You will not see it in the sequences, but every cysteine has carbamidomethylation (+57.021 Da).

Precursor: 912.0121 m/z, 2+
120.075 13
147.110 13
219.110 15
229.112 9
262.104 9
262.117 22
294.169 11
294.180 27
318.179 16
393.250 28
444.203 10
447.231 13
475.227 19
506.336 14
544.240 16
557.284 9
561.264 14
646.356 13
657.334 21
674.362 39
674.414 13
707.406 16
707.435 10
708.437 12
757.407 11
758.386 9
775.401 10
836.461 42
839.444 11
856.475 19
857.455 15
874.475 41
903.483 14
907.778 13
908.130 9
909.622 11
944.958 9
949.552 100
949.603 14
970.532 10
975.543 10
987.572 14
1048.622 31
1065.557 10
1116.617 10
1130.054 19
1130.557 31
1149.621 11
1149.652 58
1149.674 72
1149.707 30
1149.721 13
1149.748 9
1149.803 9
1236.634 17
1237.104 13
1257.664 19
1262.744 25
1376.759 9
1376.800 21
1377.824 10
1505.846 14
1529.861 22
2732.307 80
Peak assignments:
147.110 y1 +K
294.180 y2 +F
393.250 y3 +V
506.336 y4 +L
707.406 y6 +NS
836.461 y7 +E
949.552 y8 +L
1048.622 y9 +V
1149.652 y10 +T
1262.744 y11 +I
1376.759 y12 +N
1505.846 y13 +E
219.110 b2 +AF
318.179 b3 +V
447.231 b4 +E
561.264 b5 +N
674.362 b6 +I
775.401 b7 +T
874.475 b8 +V
544.240 b5-NH3
657.334 b6-NH3
758.386 b7-NH3
857.455 b8-NH3
970.532 b9-NH3
646.356 a6
903.483 precursor-NH3 2+
First choice: AFVENITVLENSLVFK (confidence 0.99)
Formula: C85H135N19O25
Calculated monoisotopic mass: 1821.9877 Da
Mass error: +12.1 ppm
Share of listed intensity explained: 49%

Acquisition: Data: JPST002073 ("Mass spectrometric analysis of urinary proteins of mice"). Organism(s): Mus musculus. Sample conditions: material: urine. Cleavage enzyme: trypsin. Measurements were performed with TripleTOF 5600 as the instrument.